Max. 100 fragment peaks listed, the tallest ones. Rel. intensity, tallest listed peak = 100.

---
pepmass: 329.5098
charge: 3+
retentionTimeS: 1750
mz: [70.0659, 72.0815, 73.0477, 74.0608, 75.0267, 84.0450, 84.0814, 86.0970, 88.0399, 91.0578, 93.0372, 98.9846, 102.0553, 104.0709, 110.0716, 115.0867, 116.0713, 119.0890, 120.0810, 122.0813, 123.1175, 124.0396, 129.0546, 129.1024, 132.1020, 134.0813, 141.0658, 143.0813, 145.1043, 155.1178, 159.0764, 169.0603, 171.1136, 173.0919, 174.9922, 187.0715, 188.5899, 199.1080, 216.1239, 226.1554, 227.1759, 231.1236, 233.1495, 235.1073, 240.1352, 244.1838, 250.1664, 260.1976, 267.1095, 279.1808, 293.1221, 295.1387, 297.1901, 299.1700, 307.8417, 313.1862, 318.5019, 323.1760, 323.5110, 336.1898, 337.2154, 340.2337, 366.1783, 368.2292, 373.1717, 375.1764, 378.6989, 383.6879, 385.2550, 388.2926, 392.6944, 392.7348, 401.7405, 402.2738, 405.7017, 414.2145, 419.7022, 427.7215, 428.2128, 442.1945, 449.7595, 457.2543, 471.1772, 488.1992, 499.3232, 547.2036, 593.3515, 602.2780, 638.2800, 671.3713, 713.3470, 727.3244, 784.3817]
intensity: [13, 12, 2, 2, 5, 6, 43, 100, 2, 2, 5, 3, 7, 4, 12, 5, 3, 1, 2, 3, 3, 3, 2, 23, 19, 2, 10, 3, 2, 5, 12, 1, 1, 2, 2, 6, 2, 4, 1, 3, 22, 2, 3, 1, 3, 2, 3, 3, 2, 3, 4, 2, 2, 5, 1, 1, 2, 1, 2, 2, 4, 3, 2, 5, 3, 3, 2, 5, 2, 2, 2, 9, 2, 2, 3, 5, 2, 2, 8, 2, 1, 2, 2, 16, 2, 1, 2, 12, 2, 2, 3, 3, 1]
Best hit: KEDDPKAAL - 99%
Theoretical neutral mass: 985.5080 Da
Matched intensity: 49%
Backbone bonds with an ion: 6 of 8
Protein: COP9 signalosome complex subunit 2 (COPS2, P61201)
Order not shown by the fragments: K1-D3
Explained peaks: {"y1": 132.1020, "y4": 402.2738, "y5": 499.3232, "y5++": 250.1664, "b3": 373.1717, "b4": 488.1992, "b6": 713.3470, "b7": 784.3817, "b7++": 392.6944, "b8++": 428.2128, "y6-NH3++": 299.1700, "b2-H2O": 240.1352, "b4-NH3": 471.1772, "b7-H2O++": 383.6879, "b8-NH3++": 419.7022, "prec-H2O+++": 323.5110, "int. PKA": 297.1901, "int. PKAA": 368.2292, "P immonium": 70.0659, "E-H2O immonium": 84.0450, "K-NH3 immonium": 84.0814, "L/I immonium": 86.0970, "D immonium": 88.0399, "E immonium": 102.0553}

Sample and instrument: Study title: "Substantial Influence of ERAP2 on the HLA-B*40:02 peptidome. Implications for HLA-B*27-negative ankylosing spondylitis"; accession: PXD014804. Sample origin: Homo sapiens. Sample details: strain: HMy2.C1R transfected with HLA-B*40:02; material: B lymphoblastoid cells; extract: HLA class I-bound peptides (W6/32 immunoaffinity, acid elution). These are peptides measured without any protease digest. MS2 spectra: HCD, acquired on Q Exactive.